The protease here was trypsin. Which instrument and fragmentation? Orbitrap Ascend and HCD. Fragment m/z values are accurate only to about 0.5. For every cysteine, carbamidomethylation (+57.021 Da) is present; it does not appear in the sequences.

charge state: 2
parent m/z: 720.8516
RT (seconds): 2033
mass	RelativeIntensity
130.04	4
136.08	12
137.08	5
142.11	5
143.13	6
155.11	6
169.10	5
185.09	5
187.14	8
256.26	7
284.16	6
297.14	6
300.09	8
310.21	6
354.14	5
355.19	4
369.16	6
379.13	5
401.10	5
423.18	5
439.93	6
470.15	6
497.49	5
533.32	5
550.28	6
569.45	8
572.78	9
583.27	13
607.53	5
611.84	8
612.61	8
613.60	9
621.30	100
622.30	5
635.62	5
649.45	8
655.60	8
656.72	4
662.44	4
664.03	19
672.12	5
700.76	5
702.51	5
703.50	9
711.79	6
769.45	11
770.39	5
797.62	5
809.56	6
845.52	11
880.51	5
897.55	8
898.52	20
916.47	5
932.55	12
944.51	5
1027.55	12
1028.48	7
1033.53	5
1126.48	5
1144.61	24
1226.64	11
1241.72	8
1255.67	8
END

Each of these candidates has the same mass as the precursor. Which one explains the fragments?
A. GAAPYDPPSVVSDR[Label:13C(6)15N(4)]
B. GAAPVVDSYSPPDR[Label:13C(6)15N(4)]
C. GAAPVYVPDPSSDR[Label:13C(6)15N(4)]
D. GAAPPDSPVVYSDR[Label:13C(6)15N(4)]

It is D, GAAPPDSPVVYSDR[Label:13C(6)15N(4)].

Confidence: 99%
Ions assigned:
- 136.08: imm. Y
- 185.09: y1
- 297.14: b4
- 300.09: y2
- 369.16: y3-H2O
- 533.32: y4-NH3
- 550.28: y4
- 572.78: y10^2+
- 621.30: y11^2+
- 649.45: y5
- 845.52: y7
- 932.55: y8
- 1144.61: y10
- 1241.72: y11